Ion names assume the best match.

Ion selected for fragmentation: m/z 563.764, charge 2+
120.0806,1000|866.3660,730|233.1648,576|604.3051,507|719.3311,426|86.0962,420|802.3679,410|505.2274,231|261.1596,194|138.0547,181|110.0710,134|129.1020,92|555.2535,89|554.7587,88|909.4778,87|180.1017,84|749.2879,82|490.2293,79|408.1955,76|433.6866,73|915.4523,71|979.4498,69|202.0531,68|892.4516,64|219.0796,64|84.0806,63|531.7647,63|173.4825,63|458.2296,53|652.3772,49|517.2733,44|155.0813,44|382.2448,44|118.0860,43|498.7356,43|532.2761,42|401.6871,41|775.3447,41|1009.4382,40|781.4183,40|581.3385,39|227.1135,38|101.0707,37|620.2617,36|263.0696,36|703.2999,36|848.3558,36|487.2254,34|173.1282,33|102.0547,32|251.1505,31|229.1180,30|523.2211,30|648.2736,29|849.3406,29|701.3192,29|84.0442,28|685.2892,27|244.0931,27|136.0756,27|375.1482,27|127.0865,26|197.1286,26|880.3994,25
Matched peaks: 118.0860 [y1], 517.2733 [y4], 604.3051 [y5], 719.3311 [y6], 866.3660 [y7], 433.6866 [y7++], 979.4498 [y8], 490.2293 [y8++], 261.1596 [b2], 408.1955 [b3], 523.2211 [b4], 880.3994 [b7], 1009.4382 [b8], 505.2274 [b8++], 229.1180 [y2-H2O], 701.3192 [y6-H2O], 802.3679 [y7-CH4SO], 848.3558 [y7-H2O], 849.3406 [y7-NH3], 401.6871 [y7-CH4SO++], 915.4523 [y8-CH4SO], 458.2296 [y8-CH4SO++], 233.1648 [a2], 531.7647 [parent-CH4SO++], 554.7587 [parent-H2O++], 555.2535 [parent-NH3++], 244.0931 [internal NE], 263.0696 [internal M(ox)D], 487.2254 [internal SRNE], 84.0442 [imm(E-H2O)], 86.0962 [imm(L/I)], 102.0547 [imm(E)], 120.0806 [imm(F)]
Best match: FLM(ox)DSRNEV [0.99]
Mods: oxidation on M3
Theoretical neutral mass: 1125.5125 Da
Intensity explained: 77%
Source protein: Interleukin-1 receptor accessory protein (IL1RAP, Q9NPH3)
Taxon: Homo sapiens
Looks chimeric with: AM(ox)QEAAQHLL, 2+, precursor 564.28. Ions: 219.0796 [b2], 382.2448 [y3], 581.3385 [y5], 652.3772 [y6], 781.4183 [y7], 909.4778 [y8]

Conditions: Organism of origin: Homo sapiens. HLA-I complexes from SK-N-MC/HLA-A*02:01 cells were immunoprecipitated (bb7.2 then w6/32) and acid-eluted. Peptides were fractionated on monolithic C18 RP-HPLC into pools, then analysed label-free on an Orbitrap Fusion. No enzymatic digestion preceded the measurement of these peptides. Acquisition: HCD on Orbitrap Fusion.